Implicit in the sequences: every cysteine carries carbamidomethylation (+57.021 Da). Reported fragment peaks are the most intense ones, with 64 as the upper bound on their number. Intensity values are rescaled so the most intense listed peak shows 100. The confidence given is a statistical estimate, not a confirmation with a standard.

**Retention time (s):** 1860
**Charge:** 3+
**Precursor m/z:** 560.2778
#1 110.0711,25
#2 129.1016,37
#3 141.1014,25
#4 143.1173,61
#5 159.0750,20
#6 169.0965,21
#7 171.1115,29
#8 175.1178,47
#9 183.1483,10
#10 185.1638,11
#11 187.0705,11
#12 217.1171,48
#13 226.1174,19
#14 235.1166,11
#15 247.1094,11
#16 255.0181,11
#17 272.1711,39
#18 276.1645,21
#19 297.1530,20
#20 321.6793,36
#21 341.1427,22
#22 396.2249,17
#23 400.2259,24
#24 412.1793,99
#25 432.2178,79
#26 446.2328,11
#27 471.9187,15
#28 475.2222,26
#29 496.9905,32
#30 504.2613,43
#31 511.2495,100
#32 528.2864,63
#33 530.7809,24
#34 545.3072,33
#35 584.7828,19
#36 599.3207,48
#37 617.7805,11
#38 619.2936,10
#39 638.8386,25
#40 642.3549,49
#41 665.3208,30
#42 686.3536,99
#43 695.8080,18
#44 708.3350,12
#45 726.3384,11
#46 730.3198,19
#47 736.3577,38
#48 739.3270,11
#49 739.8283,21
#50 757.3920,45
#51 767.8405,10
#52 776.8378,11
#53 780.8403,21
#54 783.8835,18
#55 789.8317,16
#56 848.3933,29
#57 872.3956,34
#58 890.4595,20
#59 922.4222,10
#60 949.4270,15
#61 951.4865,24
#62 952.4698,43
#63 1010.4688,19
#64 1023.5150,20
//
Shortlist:
1) DPGAAVPGAAN(+0.98)ASAQQPR 60%
2) DPGAAVPGAANASAQQPR picked at isotope +1 30%
Either deamidation, or the instrument picked a heavier isotope.
Protein match: Protein-lysine 6-oxidase (LOX, P28300) | Protein positions: 71-88
Peak labels for the leading candidate: y(1) 175.1178 | internal PGA 226.1174 | y(2) 272.1711 | internal PGAA 297.1530 | b(4) 341.1427 | internal PGAAV 396.2249 | y(3) 400.2259 | b(5) 412.1793 | b(6) 511.2495 | y(4) 528.2864 | y(12)++ 584.7828 | y(5) 599.3207 | b(8) 665.3208 | y(6) 686.3536 | b(9) 736.3577 | y(7) 757.3920 | b(11) 922.4222

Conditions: The sample was prepared from Homo sapiens. Proteins were digested with trypsin. MS/MS fragmentation: HCD.